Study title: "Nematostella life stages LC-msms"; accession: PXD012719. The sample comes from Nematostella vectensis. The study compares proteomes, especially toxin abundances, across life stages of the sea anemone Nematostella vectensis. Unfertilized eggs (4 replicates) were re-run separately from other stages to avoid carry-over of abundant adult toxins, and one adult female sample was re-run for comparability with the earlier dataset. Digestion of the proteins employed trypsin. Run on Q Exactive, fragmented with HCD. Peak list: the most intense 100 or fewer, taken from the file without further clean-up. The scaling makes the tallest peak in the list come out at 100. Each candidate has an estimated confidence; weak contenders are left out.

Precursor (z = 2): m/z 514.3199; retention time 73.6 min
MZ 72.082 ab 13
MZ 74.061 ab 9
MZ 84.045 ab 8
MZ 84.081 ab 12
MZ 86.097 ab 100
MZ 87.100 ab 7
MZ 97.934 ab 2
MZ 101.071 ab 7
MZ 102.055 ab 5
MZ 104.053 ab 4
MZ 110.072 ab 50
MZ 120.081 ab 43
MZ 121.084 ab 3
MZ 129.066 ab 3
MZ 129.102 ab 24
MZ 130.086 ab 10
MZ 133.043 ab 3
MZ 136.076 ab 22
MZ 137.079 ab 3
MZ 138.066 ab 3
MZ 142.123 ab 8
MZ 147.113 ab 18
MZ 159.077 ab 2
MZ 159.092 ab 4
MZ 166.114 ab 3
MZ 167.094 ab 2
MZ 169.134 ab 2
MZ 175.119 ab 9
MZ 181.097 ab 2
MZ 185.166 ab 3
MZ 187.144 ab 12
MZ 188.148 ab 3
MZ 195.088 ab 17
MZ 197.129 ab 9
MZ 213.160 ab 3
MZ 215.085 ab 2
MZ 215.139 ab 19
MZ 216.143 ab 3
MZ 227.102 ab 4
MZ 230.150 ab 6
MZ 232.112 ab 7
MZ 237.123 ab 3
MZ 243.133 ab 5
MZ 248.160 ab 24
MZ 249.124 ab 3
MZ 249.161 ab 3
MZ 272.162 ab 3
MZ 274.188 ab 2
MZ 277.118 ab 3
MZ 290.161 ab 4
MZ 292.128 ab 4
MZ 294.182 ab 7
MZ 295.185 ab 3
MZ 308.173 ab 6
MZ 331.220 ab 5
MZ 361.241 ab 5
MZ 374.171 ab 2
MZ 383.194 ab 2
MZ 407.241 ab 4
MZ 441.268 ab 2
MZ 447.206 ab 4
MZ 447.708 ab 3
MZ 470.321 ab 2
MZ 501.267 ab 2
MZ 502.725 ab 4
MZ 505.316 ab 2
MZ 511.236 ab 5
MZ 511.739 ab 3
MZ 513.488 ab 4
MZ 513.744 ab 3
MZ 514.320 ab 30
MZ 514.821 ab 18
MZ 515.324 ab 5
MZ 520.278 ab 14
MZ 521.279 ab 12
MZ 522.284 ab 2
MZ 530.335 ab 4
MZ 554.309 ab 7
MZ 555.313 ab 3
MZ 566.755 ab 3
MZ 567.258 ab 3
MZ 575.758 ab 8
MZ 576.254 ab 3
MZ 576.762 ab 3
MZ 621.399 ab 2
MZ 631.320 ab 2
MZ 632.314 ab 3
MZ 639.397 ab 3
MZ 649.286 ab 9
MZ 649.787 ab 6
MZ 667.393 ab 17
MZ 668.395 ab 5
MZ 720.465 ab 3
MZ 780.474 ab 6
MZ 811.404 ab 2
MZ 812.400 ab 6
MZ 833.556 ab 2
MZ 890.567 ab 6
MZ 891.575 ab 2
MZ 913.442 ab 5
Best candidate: HGIVFLITK
Chance of being right: 0.99
Modifications: none
Chemical formula: C50H82N12O11
Precursor mass error: +2.6 ppm
Protein match: Clathrin heavy chain (NEMVEDRAFT_v1g163153, A7RVC0)
Species: Nematostella vectensis
Neutral mass: 1026.625 Da
Ions assigned: 147.113 (y1 +K) | 248.160 (y2 +T) | 361.241 (y3 +I) | 621.399 (y5 +FL) | 720.465 (y6 +V) | 833.556 (y7 +I) | 890.567 (y8 +G) | 195.088 (b2 +HG) | 308.173 (b3 +I) | 407.241 (b4 +V) | 554.309 (b5 +F) | 667.393 (b6 +L) | 780.474 (b7 +I) | 441.268 (b8++ +T) | 129.102 (y1-H2O) | 130.086 (y1-NH3) | 230.150 (y2-H2O) | 290.161 (b3-H2O) | 167.094 (a2) | 639.397 (a6) | 505.316 (prec-H2O++) | 514.320 (prec++) | 185.166 (int. IV-CO) | 187.144 (int. IT-CO) | 197.129 (int. IT-H2O) | 213.160 (int. IV) | 215.139 (int. IT) | 72.082 (Imm-V) | 74.061 (Imm-T) | 84.081 (Imm-K-NH3) | 86.097 (Imm-L/I) | 110.072 (Imm-H) | 120.081 (Imm-F) | 87.100 (Imm-L/I M+1) | 121.084 (Imm-F M+1) | 188.148 (int. IT-CO M+1) | 216.143 (int. IT M+1) | 249.161 (y2 M+1) | 514.821 (prec++ M+1) | 515.324 (prec++ M+2) | 555.313 (b5 M+1) | 668.395 (b6 M+1) | 891.575 (y8 M+1)